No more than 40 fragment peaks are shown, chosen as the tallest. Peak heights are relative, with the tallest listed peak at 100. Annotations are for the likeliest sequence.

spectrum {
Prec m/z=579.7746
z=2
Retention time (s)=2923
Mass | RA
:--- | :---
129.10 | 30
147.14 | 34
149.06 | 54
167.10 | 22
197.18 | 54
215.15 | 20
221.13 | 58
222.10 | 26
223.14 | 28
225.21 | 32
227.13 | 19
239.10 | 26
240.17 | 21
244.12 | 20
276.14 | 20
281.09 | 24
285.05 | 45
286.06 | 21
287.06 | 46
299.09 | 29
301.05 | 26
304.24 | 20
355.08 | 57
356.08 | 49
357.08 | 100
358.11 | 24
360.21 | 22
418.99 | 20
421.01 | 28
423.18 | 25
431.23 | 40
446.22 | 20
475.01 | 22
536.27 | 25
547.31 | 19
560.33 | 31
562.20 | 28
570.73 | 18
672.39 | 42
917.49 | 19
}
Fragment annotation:
m/z 147.14: y1 +K
m/z 360.21: y3 +NV
m/z 431.23: y4 +A
m/z 560.33: y5 +E
m/z 225.21: b2 +[Gln->pyro-Glu]-QL
m/z 129.10: y1-H2O
m/z 917.49: y8-NH3
m/z 197.18: a2
m/z 570.73: parent-H2O²⁺
Peptide call: [Gln->pyro-Glu]-QLENMEANVK
Certainty: 0.99
Mods: cyclisation to pyroglutamate on the N-terminus | Elemental formula: C48H79N13O18S | Theoretical neutral mass: 1157.5387 Da | Error: -3.5 ppm | Share of listed intensity explained: 22% | Cleavages seen: 5 of 9 | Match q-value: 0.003 | Protein's organism: Homo sapiens | Measured neutral mass: 1157.535 Da

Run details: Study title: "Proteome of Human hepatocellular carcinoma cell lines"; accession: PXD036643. Sampled organism(s): Homo sapiens. Sample conditions: run type: fraction series; strain: HCCLM3; material: cultured cells; health: hepatocellular carcinoma; medium: DMEM with 10% fetal bovine serum; extract: whole-cell lysate tryptic peptides, high-pH reversed-phase fractionated; fraction: 2. The peptides result from digestion with trypsin. Spectra from Q Exactive HF, fragmentation method HCD. Fragments were measured at unit resolution, so match them within 0.5 m/z.